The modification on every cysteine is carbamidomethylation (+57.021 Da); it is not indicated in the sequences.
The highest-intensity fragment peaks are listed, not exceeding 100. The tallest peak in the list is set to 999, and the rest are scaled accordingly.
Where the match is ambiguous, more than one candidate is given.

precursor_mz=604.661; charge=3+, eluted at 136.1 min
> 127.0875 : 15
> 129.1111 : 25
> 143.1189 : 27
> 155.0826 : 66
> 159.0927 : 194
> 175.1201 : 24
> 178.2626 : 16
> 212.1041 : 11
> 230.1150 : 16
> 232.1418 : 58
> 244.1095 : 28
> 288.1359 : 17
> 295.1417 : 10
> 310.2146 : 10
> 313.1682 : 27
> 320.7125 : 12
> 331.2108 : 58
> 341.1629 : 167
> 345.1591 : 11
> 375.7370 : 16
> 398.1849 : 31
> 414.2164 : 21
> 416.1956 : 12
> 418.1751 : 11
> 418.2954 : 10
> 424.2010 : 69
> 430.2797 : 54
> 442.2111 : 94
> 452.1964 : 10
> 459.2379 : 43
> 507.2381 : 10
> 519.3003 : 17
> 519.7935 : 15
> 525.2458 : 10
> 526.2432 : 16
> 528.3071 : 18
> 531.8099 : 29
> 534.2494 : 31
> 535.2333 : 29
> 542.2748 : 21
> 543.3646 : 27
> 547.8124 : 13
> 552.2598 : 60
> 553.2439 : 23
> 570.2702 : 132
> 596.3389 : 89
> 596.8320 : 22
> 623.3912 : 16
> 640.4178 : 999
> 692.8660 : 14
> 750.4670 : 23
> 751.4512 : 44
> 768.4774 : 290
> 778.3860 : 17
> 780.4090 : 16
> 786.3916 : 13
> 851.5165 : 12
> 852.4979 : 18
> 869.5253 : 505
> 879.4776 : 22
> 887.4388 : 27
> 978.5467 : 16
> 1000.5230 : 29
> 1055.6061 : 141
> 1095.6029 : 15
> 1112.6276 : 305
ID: GLSGLGDLVLTATSHQSR
Probability correct: 90%
Calculated mass: 1810.9537 Da
Bond coverage: 5 of 17
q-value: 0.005
From protein: Glycerol-3-phosphate dehydrogenase [NAD(P)+] (gpsA, Q2K3D8)
Protein positions: 237-254
Neutral mass: 1810.961 Da
Order not shown by the fragments: G1-L5, G6-V9, A12-S17
Annotated peaks: a2 143.12; y1 175.12; y13++ 692.87; y7 786.39; y8 887.44; y9 1000.52

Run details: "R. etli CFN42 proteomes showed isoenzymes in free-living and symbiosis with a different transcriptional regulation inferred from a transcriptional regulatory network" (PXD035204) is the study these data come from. Sample organism: Rhizobium etli CFN 42. Recorded for this sample: strain: CFN42; material: bacteroids from root nodules; setting: symbiosis with Phaseolus vulgaris; time: 18 days post-inoculation. The sample was digested using trypsin. Note that the data were acquired on LTQ with HCD fragmentation.